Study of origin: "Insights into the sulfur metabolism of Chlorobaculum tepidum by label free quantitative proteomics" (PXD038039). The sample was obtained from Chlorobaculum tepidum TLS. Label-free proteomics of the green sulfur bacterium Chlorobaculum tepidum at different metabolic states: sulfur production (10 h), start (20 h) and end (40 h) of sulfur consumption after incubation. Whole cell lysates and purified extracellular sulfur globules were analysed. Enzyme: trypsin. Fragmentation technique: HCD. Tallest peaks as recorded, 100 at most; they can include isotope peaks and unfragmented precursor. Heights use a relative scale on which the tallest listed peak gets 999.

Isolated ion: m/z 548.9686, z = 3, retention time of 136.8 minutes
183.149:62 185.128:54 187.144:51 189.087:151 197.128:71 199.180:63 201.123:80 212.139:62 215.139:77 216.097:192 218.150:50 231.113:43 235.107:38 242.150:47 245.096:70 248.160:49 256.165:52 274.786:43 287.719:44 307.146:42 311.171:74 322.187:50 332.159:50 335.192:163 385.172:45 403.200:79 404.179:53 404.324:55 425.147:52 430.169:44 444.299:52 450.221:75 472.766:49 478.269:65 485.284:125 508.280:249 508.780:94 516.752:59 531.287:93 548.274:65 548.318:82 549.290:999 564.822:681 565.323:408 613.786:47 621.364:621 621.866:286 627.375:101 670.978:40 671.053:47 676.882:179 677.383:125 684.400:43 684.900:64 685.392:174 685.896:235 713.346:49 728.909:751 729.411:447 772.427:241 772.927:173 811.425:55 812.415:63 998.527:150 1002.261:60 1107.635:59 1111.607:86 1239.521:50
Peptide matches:
1. TSSQIIAELEELRR - firm, 99%
Error: -0.2 ppm; Cleavages seen: 8 of 13; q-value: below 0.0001; Precursor neutral mass: 1643.884 Da
Labelled peaks: 185.13 is internal IA; 189.09 is b(2); 216.10 is internal SQ; 242.15 is internal QI; 404.18 is b(4); 444.30 is y(3); 472.77 is y(7)^2+; 508.28 is y(8)^2+; 508.78 is y(8)^2+ 13C; 564.82 is y(9)^2+; 565.32 is y(9)^2+ 13C; 621.36 is y(10)^2+; 621.87 is y(10)^2+ 13C; 676.88 is y(11)-NH3^2+; 677.38 is y(11)-NH3^2+ 13C; 685.39 is y(11)^2+; 685.90 is y(11)^2+ 13C; 728.91 is y(12)^2+; 729.41 is y(12)^2+ 13C; 772.43 is y(13)^2+; 772.93 is y(13)^2+ 13C; 812.42 is b(8)-H2O; 998.53 is y(8)-NH3; 1111.61 is y(9)-NH3